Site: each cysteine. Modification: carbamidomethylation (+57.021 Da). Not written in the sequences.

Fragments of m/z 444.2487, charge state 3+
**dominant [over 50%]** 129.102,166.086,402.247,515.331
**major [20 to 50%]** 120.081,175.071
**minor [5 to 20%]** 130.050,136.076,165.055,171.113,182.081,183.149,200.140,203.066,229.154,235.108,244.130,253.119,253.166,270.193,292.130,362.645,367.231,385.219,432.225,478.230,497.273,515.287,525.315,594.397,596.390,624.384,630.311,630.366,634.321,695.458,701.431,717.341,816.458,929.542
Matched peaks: 402.25 (y_3) | 515.33 (y_4) | 701.43 (y_6) | 816.46 (y_7) | 929.54 (y_8) | 203.07 (b_2) | 515.29 (b_5) | 630.31 (b_6) | 717.34 (b_7) | 385.22 (y_3-NH3) | 497.27 (b_5-H2O) | 175.07 (a_2) | 200.14 (internal AK) | 270.19 (internal IR)
Rank 1: DSAKIDSVIRNL
Est. probability: 0.99
Explained intensity: 45%; Protein: Small-subunit processome Utp12 domain-containing protein (CELE_T10B5.3, O76407); Protein positions: 95-106; Species: Caenorhabditis elegans; Peptide ends: one end was not made by the enzyme; Order not fixed by the main ion series: D1-S2, A3-K4, R10-L12

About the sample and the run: The sample was obtained from Caenorhabditis elegans. Experimental condition: strain: syp-4::ha(ie29); gfp::cosa-1(meIs8); genotype: HA-tagged SYP-4, GFP-tagged COSA-1; material: meiotic nuclei from germline; time: young adult (48 hours after L1); medium: peptone-enriched nematode growth medium with E. coli OP50; treatment: bait: anti-HA antibody (SYP-4::HA); extract: anti-HA immunoprecipitation, in-gel digestion. Digest: chymotrypsin.